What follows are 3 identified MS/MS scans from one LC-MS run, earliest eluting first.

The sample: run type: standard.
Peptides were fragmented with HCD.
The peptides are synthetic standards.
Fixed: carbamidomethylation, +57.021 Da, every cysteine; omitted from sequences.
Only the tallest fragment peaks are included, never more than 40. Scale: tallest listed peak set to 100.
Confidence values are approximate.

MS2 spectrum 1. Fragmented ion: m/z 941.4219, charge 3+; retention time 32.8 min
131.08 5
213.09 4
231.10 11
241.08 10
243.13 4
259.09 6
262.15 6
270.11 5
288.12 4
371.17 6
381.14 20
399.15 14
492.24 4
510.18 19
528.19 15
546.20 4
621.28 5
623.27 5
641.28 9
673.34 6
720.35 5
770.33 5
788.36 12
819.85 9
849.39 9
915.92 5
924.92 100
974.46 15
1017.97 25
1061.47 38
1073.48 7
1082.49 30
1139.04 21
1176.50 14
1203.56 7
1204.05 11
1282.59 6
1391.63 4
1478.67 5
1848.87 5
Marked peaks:
213.09  DP internal
231.10  a2
241.08  b2-H2O
243.13  EL internal
259.09  b2
262.15  y2
288.12  a3
371.17  PLC internal
399.15  b4-H2O
492.24  y4
528.19  b5-H2O
546.20  b5
621.28  y5
641.28  b6-H2O
673.34  PLCSSK internal
720.35  y6
770.33  b7-H2O
819.85  y14++
849.39  y7
915.92  y16-H2O++
924.92  y16++
974.46  y17++
1017.97  y18++
1061.47  y9
1073.48  y19-H2O++
1082.49  y19++
1139.04  y20++
1176.50  y10
1203.56  y21++
1282.59  y23++
1391.63  y12
1478.67  y13
Ranking:
  EEGTELESVPLCSSKDPDEVETESR: 0.99
Precursor error: -0.3 ppm
Order taken from the database: G3-T4, P10-L11, S14-K15, P17-D18, T22-E23, S24-R25

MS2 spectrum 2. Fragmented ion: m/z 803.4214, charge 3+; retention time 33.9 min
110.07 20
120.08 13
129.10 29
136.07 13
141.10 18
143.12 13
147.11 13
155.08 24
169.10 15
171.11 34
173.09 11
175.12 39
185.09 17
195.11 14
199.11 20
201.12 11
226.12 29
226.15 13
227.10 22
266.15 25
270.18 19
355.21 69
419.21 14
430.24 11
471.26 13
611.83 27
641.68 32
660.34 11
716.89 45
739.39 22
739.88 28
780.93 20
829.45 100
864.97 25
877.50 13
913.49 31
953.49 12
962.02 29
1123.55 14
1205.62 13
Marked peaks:
141.10  PA-CO internal
155.08  b2-H2O
169.10  PA internal
173.09  b2
175.12  y1
185.09  SP internal
195.11  PP internal
199.11  PE-CO internal
226.12  APG internal
227.10  PE internal
266.15  PPA internal
471.26  y5
611.83  y12++
716.89  y14++
780.93  y16++
829.45  y17++
864.97  y18++
877.50  y9-NH3
913.49  y19++
953.49  y20-NH3++
962.02  y20++
1205.62  y12-NH3
Ranking:
  TASPEPPAPGAPLPACPGRIPGAAR: 0.90
Precursor error: -0.3 ppm
Order taken from the database: T1-A2, S3-E5, G10-A11, P12-L13, P14-I20, P21-A24

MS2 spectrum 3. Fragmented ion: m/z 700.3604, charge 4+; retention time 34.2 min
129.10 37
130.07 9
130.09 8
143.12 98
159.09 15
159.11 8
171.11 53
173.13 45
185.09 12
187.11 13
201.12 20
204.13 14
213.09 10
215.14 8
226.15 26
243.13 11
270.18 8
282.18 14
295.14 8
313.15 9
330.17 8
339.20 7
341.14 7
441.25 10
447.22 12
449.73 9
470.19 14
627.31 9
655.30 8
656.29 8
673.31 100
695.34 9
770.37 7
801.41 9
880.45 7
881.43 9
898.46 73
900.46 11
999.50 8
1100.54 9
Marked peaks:
129.10  y1-H2O
130.09  y1-NH3
143.12  a2
159.09  immonium W
171.11  b2
173.13  SL-CO internal
185.09  PS internal
187.11  y2-NH3
201.12  SL internal
204.13  y2
215.14  LE-CO internal
226.15  PK internal
243.13  LE internal
270.18  b3
295.14  PSQ-H2O internal
313.15  PSQ internal
330.17  SLE internal
339.20  b4-H2O
341.14  PEN internal
441.25  PSQK internal
447.22  y4
449.73  y8++
470.19  PENE internal
627.31  PSQKAD internal
655.30  y6-H2O
656.29  y6-NH3
673.31  y6
695.34  PKPENE internal
770.37  y14-H2O++
801.41  y7
880.45  y8-H2O
881.43  y8-NH3
898.46  y8
999.50  b19++
1100.54  y20++
Ranking:
  AVVSLETTPSQKADWSSIPKPENEGK: 0.90
Precursor error: -0.3 ppm
Order taken from the database: A1-V2, S4-E6, T7-I18, P21-E22, N23-E24, G25-K26